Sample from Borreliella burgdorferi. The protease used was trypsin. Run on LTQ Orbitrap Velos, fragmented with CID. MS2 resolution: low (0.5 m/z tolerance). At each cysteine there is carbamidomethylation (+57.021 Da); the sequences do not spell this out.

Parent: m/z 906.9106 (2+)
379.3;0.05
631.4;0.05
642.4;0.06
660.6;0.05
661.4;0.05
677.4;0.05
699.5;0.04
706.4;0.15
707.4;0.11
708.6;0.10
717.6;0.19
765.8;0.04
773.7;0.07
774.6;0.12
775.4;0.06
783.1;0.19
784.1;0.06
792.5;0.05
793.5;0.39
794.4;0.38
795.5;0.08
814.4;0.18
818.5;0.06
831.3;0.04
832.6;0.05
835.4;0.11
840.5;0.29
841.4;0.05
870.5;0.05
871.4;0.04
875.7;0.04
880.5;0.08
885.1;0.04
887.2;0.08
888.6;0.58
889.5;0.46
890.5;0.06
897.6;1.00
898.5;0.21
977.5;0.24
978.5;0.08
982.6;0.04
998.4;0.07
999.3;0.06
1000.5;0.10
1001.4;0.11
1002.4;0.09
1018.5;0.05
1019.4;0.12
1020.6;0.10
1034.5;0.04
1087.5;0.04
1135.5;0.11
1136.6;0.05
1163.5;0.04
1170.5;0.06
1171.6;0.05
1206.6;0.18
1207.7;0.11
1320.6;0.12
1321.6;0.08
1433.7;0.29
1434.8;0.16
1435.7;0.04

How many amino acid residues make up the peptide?
17 residues long.

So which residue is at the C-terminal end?
D, aspartate.

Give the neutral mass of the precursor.
1811.807 Da = 2 × (m/z − 1.00728).

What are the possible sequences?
{"KLIDTAGDYGTANIMDD": 0.90}

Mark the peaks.
642.4 -> b6, 717.6 -> b14++, 783.1 -> b15++, 814.4 -> b8, 818.5 -> y8-H2O, 840.5 -> b16++, 897.6 -> p-H2O++, 977.5 -> b9, 978.5 -> b9 13C, 1034.5 -> b10, 1135.5 -> b11, 1136.6 -> b11 13C, 1206.6 -> b12, 1207.7 -> b12 13C, 1320.6 -> b13, 1321.6 -> b13 13C, 1433.7 -> b14, 1434.8 -> b14 13C

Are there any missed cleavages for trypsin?
The count is 1, after K1.